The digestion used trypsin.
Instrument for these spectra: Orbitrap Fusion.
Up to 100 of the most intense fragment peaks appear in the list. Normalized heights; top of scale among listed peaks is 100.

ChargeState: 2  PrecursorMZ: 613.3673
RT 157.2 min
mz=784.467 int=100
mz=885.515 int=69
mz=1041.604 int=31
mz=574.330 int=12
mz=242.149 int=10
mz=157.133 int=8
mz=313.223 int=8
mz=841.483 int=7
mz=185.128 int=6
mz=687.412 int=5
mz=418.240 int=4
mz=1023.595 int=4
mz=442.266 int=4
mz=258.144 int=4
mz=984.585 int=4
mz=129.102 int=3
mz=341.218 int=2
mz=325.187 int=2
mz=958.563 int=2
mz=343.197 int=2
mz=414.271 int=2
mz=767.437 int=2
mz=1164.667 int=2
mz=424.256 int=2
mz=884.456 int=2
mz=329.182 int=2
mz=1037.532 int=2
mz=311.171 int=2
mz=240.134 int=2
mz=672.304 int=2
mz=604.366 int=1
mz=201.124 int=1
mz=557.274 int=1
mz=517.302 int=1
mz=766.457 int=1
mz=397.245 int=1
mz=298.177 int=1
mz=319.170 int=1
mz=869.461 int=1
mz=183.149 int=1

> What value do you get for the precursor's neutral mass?
Mass (neutral) 1224.720 Da, computed as (m/z − 1.00728) × 2.

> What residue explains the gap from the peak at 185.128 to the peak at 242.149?
The separation is 57.021, consistent with glycine (G) at residue mass 57.021.

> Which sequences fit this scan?
1) ALGVTPIGVVSGR (secure)

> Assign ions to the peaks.
784.47: y8, 885.52: y9, 1041.60: y11, 574.33: y6, 242.15: b3, 157.13: a2, 313.22: a4, 185.13: b2, 687.41: y7, 418.24: y4, 1023.60: y11-H2O, 442.27: b5, 258.14: int GVT, 984.59: y10, 341.22: b4, 343.20: int GVVS, 414.27: a5, 767.44: y8-NH3, 424.26: b5-H2O, 240.13: int GVT-H2O, 604.37: precursor-H2O++, 201.12: int VT, 766.46: y8-H2O, 298.18: int VTP, 319.17: y3